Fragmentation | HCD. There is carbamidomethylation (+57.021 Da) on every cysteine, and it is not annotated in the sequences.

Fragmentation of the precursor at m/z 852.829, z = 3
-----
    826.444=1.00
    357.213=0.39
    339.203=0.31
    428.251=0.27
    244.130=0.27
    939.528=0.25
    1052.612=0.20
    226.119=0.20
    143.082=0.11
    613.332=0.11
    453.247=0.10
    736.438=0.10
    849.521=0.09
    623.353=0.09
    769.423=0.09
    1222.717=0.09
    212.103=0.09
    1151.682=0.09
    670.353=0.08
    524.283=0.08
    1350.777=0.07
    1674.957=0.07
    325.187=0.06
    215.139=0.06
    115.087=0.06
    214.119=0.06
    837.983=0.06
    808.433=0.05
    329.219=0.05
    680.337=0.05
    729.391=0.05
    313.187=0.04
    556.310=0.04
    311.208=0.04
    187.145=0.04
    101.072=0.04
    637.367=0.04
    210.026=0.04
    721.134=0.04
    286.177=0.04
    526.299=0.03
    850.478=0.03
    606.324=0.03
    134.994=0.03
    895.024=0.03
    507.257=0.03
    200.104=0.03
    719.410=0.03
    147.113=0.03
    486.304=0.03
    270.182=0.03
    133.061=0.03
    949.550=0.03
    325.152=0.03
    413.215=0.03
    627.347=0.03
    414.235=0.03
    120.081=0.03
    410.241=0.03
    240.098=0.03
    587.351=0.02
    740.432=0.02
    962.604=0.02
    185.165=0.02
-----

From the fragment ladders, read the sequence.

For precursor m/z 852.829 and charge 3+: neutral mass 2555.465 Da.

y series, reading in from the C-terminus, initial value water plus a proton (19.018):
y 729.391: +710.373 = a gap of unknown composition
y 826.444: +97.053 = P
y 939.528: +113.084 = L/I
y 1052.612: +113.084 = L/I
y 1151.682: +99.070 = V
y 1222.717: +71.035 = A
y 1350.777: +128.060 = Q
y 1674.957: +324.180 = a gap of unknown composition
Last y ion to MH+: 881.52 = a gap of unknown composition

b series, read from the N-terminus, beginning at a proton (1.007):
b 143.082: +142.075 = perhaps A + A
b 244.130: +101.048 = T
b 357.213: +113.083 = L/I
b 428.251: +71.038 = A
b 556.310: +128.059 = Q
b 613.332: +57.022 = G
b 670.353: +57.021 = G
b 769.423: +99.070 = V

Joining the ladders at b 769.423 and y 1674.957: 113.10 = L/I

Reading, N- to C-terminus: <gap 142.075>TLAQGGVL<gap 324.180>QAVLLP<gap 710.373> (unresolved stretches are given as masses). Each L may be isoleucine.

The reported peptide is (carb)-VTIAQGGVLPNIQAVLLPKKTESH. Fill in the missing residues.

Gap 142.075 -> (carb)-V (142.074)
Gap 324.180 -> PNI (324.180)
Gap 710.373 -> KKTESH (710.371)
Total: 2555.444 Da calculated, 2555.465 Da from the precursor.

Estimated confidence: near certain
Peaks accounted for: 729.391 (y(6)) | 826.444 (y(7)) | 939.528 (y(8)) | 1052.612 (y(9)) | 1151.682 (y(10)) | 1222.717 (y(11)) | 1350.777 (y(12)) | 1674.957 (y(15)) | 837.983 (y(15)(2+)) | 143.082 (b(1)) | 244.130 (b(2)) | 357.213 (b(3)) | 428.251 (b(4)) | 556.310 (b(5)) | 613.332 (b(6)) | 670.353 (b(7)) | 769.423 (b(8)) | 808.433 (y(7)-18) | 226.119 (b(2)-18) | 339.203 (b(3)-18) | 410.241 (b(4)-18) | 115.087 (a(1)) | 329.219 (a(3)) | 187.145 (internal TI-28) | 200.104 (internal AQ) | 212.103 (internal PN) | 214.119 (internal GGV) | 215.139 (internal TI) | 270.182 (internal GVL) | 286.177 (internal TIA) | 313.187 (internal IAQ) | 325.187 (internal LPN) | 414.235 (internal TIAQ) | 453.247 (internal PNIQ) | 524.283 (internal PNIQA) | 623.353 (internal PNIQAV) | 101.072 (immonium Q)